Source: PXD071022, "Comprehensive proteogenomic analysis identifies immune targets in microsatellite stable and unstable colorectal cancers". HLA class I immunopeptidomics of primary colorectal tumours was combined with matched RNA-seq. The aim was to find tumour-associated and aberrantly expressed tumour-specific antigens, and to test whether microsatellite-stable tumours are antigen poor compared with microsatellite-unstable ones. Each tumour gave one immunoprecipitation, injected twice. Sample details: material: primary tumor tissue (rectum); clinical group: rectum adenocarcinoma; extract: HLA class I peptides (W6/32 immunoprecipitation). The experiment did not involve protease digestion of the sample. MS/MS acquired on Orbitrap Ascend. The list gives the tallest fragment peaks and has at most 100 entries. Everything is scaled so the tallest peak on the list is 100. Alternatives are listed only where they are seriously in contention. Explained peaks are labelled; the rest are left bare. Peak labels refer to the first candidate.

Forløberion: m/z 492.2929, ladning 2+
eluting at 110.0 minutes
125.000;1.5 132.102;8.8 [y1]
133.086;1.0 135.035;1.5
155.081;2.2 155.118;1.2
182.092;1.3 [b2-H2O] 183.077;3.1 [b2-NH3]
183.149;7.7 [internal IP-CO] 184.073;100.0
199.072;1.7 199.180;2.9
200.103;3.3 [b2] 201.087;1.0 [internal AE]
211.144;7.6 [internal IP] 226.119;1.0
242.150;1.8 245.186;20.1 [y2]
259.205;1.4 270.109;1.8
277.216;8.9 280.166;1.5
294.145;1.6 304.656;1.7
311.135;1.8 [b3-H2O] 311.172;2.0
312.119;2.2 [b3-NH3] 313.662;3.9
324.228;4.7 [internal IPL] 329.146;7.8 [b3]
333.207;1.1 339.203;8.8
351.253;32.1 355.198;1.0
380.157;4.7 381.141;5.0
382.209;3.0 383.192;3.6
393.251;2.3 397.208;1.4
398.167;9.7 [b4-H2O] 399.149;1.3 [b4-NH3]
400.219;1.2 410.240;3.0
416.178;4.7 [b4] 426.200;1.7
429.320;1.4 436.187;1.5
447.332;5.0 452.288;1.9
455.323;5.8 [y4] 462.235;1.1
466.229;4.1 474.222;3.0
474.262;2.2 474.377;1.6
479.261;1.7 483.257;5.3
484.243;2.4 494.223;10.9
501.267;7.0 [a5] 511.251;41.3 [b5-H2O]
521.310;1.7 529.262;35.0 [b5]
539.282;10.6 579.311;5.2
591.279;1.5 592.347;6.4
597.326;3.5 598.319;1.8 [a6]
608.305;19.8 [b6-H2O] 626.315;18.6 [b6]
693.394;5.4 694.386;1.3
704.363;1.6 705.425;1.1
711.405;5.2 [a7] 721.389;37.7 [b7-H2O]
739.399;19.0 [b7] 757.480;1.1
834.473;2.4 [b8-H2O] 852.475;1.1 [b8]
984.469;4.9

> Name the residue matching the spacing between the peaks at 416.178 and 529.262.
Gap 113.084: leucine or isoleucine (L/I), residue mass 113.084.

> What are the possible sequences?
QAESIPLIL, very high

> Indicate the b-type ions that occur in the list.
b2, b3, b4, b5, b6, b7 and b8.

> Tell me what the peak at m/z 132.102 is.
m/z: 132.102 | Ion: y1 | Description: the last residue (L), charge 1+

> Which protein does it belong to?
ATP-dependent RNA helicase DDX1 (DDX1, Q92499), residues 29 to 37.

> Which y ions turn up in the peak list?
y1, y2 and y4.